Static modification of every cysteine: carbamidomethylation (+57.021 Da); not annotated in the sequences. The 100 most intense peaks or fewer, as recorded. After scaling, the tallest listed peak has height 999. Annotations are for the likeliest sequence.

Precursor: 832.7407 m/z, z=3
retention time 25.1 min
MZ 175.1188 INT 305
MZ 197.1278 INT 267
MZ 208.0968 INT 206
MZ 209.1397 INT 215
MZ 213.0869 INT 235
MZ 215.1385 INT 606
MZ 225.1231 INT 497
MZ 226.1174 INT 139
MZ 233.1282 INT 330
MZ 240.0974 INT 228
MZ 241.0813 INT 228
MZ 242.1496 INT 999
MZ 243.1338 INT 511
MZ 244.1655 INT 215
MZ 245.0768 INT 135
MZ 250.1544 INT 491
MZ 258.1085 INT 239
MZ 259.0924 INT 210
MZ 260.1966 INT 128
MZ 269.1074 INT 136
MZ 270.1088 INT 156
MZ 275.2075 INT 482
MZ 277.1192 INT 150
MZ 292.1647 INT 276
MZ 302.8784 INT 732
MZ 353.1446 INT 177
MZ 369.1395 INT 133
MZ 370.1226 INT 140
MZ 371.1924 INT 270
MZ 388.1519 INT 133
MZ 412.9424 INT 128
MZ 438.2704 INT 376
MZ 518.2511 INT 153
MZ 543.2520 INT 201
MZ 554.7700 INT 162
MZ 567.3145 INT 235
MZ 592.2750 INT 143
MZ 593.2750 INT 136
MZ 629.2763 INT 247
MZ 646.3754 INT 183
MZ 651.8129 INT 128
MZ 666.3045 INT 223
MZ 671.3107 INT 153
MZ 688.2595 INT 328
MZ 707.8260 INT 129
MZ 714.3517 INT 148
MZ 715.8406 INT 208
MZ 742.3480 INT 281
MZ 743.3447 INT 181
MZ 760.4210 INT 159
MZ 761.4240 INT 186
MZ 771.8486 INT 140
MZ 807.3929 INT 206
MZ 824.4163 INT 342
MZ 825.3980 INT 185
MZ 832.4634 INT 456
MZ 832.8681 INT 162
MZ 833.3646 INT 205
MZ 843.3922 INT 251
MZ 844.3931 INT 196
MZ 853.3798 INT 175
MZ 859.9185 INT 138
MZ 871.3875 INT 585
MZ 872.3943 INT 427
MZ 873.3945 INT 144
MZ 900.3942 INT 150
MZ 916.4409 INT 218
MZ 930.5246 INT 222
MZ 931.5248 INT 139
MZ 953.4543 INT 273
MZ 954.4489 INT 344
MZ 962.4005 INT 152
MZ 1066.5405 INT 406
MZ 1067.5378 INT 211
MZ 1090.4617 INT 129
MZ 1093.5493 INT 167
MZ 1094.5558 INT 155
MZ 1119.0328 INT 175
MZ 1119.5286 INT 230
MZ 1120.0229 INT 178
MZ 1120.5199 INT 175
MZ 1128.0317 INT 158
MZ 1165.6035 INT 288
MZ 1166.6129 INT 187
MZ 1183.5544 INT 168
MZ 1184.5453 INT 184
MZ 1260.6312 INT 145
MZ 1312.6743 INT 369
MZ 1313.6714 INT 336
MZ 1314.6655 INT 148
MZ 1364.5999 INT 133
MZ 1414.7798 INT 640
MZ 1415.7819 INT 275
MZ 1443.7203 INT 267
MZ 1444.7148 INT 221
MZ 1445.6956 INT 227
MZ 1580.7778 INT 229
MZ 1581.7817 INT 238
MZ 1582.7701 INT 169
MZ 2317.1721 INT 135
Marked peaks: y2 +KK 275.2075, y3 +Y 438.2704, y4 +E 567.3145, y6 +QE 824.4163, y7 +E 953.4543, y8 +L 1066.5405, y9 +V 1165.6035, y10 +F 1312.6743, y11 +M 1443.7203, y12 +H 1580.7778, y17++ 1128.0317, b2 +LQ 242.1496, b3 +Q[Deamidated] 371.1924, b7 916.4409, b9 +HM 1184.5453, b10++ +F 666.3045, b11++ +V 715.8406, y6-NH3 807.3929, y17-H2O++ 1119.0328, y18-NH3++ 1183.5544, b2-NH3 225.1231, y8 isotope 1067.5378, y17-H2O++ isotope 1119.5286, y17-H2O++ 2nd isotope 1120.0229, y17-H2O++ 3rd isotope 1120.5199, y9 isotope 1166.6129, y10 isotope 1313.6714, y10 2nd isotope 1314.6655, y11 isotope 1444.7148, y12 isotope 1581.7817
Top hit: LQQ[Deamidated]FFNHHMFVLEQEEYKK
How sure: favoured
Other possibilities: LQQFFN[Deamidated]HHMFVLEQEEYKK (outside chance)
Localization is not certain.

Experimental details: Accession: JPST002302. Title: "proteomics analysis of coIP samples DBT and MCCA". Source species: Mus musculus. Experimental condition: genotype: wild type; treatment: IgG control pull-down. Digestion protease: trypsin. The mass spectrometer used was Q Exactive, with HCD as the fragmentation method.